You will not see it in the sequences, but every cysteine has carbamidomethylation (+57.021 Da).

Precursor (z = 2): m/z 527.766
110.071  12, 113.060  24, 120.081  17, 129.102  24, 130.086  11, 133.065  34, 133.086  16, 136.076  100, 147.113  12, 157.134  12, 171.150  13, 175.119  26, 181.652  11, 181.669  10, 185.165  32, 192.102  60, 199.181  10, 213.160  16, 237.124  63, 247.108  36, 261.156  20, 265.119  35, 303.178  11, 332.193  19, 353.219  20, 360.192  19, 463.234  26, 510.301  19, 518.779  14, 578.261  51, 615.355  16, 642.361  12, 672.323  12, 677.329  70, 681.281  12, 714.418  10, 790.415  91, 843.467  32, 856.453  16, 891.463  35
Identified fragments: 136.076 (immonium Y) | 790.415 (y7+) | 677.329 (y6+) | 237.124 (a2+) | 578.261 (y5+) | 247.108 (b2-H2O+) | 891.463 (y8+) | 265.119 (b2+) | 185.165 (int. LV-CO) | 463.234 (y4+) | 129.102 (y1-H2O+) | 261.156 (y2+) | 332.193 (y3+) | 360.192 (b3-H2O+) | 213.160 (int. LV) | 147.113 (y1+) | 130.086 (y1-NH3+)
Plausible peptides:
* YTLVDMANK [very high]
Modifications: none
Backbone bonds with an ion: 8 of 8
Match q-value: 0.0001
Taxon: Mycobacterium tuberculosis
Precursor neutral mass: 1053.517 Da
Order not shown by the fragments: none

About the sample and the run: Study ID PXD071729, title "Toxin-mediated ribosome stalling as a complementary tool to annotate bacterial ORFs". The sample originates from Mycobacterium tuberculosis H37Rv. Protease for the digest: trypsin. The instrument in this experiment was Orbitrap Eclipse.